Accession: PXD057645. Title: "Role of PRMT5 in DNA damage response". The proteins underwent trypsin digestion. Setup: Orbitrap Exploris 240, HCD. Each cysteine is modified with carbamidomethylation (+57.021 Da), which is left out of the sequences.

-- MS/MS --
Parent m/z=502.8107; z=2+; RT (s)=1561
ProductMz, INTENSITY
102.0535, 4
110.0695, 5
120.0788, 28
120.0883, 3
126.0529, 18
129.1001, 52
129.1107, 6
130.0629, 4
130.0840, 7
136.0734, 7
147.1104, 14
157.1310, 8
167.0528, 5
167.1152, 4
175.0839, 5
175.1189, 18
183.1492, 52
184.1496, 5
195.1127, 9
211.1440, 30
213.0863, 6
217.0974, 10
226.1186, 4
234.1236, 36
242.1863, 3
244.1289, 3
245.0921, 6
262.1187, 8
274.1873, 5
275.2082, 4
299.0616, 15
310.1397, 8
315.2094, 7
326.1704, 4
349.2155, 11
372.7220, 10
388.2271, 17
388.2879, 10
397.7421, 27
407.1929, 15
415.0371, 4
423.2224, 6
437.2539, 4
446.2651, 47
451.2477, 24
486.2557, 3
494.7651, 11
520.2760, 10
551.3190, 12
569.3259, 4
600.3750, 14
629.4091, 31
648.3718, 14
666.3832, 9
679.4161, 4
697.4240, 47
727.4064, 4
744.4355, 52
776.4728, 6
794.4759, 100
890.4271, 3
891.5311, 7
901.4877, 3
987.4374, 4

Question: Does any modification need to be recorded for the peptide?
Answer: No modifications to list.

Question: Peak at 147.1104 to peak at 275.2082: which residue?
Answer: The gap comes to 128.0978. The residue that fits is lysine (K), residue mass 128.0950.

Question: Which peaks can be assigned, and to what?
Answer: 130.0840 = y1-NH3 | 147.1104 = y1 | 183.1492 = a2 | 195.1127 = internal PP | 211.1440 = b2 | 213.0863 = internal PD | 242.1863 = internal IK | 275.2082 = y2 | 310.1397 = internal PPD | 326.1704 = internal PDI | 349.2155 = y6²⁺ | 388.2879 = y3 | 397.7421 = y7²⁺ | 407.1929 = internal PPPD | 423.2224 = internal PPDI | 446.2651 = y8²⁺ | 520.2760 = internal PPPDI | 551.3190 = internal PPDIK | 600.3750 = y5 | 648.3718 = internal PPPDIK | 679.4161 = y6-H2O | 697.4240 = y6 | 776.4728 = y7-H2O | 794.4759 = y7 | 891.5311 = y8

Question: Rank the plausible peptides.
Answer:
1. LPPPPDIKK, probability 99%

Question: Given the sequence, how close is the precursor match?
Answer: A theoretical m/z of 502.8106 puts the error at +0.2 ppm.

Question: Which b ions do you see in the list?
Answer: b2.